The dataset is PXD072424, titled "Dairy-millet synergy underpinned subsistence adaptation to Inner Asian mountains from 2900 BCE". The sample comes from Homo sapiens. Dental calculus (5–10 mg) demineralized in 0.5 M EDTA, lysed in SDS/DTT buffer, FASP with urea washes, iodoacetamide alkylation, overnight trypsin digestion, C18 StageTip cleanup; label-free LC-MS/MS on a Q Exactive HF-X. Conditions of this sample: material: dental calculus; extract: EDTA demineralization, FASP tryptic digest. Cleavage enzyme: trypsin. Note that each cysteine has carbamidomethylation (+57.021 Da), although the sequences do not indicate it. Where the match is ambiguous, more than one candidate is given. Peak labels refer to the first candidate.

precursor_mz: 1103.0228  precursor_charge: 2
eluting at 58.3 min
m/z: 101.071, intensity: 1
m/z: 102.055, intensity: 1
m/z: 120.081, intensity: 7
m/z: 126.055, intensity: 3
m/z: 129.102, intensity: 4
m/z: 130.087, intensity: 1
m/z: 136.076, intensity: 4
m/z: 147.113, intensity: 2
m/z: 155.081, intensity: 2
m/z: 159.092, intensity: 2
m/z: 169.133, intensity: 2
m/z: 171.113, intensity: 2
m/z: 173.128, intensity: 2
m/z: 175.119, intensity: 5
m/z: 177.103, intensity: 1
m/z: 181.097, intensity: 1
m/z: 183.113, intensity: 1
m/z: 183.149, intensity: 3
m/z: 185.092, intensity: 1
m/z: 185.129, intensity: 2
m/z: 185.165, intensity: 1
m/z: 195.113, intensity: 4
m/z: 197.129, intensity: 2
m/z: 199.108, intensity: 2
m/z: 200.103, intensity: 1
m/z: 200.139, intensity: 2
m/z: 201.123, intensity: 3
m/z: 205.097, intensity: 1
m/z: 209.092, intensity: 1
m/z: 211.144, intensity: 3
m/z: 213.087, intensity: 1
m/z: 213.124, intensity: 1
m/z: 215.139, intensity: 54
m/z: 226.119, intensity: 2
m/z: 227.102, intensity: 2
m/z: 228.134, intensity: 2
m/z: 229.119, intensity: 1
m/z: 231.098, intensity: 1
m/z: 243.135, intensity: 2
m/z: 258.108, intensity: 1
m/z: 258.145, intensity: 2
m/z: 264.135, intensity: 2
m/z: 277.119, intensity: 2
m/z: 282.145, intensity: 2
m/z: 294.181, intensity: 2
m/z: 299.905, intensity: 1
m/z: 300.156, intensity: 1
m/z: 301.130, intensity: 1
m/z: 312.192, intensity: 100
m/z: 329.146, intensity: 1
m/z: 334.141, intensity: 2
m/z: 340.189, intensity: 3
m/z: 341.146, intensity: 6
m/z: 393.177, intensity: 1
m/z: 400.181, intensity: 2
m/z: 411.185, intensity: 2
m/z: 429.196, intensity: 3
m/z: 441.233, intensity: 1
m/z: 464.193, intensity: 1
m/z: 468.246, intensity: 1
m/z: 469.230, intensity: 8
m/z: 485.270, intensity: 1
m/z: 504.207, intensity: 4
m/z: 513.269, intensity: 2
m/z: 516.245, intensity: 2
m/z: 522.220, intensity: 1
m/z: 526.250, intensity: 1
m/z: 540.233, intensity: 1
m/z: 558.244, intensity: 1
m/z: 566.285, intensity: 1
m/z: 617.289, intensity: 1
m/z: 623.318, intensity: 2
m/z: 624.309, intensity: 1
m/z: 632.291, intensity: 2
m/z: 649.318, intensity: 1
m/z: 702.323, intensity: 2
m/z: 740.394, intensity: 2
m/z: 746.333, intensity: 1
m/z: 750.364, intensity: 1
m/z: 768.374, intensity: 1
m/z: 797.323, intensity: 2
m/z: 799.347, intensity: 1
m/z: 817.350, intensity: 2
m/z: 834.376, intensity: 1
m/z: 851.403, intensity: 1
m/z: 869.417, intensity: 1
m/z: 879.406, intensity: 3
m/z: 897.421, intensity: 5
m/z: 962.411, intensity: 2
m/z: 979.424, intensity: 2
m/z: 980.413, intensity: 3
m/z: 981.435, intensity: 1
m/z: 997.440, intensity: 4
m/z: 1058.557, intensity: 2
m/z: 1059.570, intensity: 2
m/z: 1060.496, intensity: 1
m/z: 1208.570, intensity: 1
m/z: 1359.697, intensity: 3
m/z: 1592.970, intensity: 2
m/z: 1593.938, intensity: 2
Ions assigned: 312.19 y3, 215.14 y2, 469.23 int(PLEE), 120.08 imm. F, 136.08 imm. Y, 195.11 int(PP), 997.44 b8, 429.20 int(EPTT), 211.14 int(PL), 340.19 int(PLE), 980.41 b8-NH3, 201.12 b2, 183.15 int(PL-CO), 159.09 imm. W, 243.14 int(LE), 197.13 y2-H2O, 199.11 int(PT), 294.18 y3-H2O, 173.13 a2, 817.35 b7-NH3, 171.11 int(IG), 258.15 b3, 282.15 int(PTT-H2O), 227.10 int(EP), 334.14 int(GFE), 702.32 b6-H2O, 277.12 int(FE), 516.25 b5-H2O, 979.42 b8-H2O, 301.13 int(WN), 205.10 int(GF), 213.09 int(TE-H2O), 869.42 y8, 834.38 b7, 102.06 imm. E, 566.29 int(PLEEP), 181.10 int(PT-H2O), 300.16 int(PTT), 526.25 int(PTTEP), 441.23 y4, 183.11 b2-H2O, 209.09 int(EP-H2O), 464.19 int(WNY), 177.10 int(GF-CO), 231.10 int(TE)
Interpretation: SIGFEWNYPLEEPTTEPPV [very high]
Modified residues: none
Formula: C103H145N21O33
Calculated mass: 2204.0314 Da
Bonds covered: 8 of 18
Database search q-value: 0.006
Source protein: Pancreatic adenocarcinoma up-regulated factor (ZG16B, Q96DA0)
Protein positions: 142-160
Order not fixed by the main ion series: S1-I2, F4-N7, P9-E11, E12-T15, P18-V19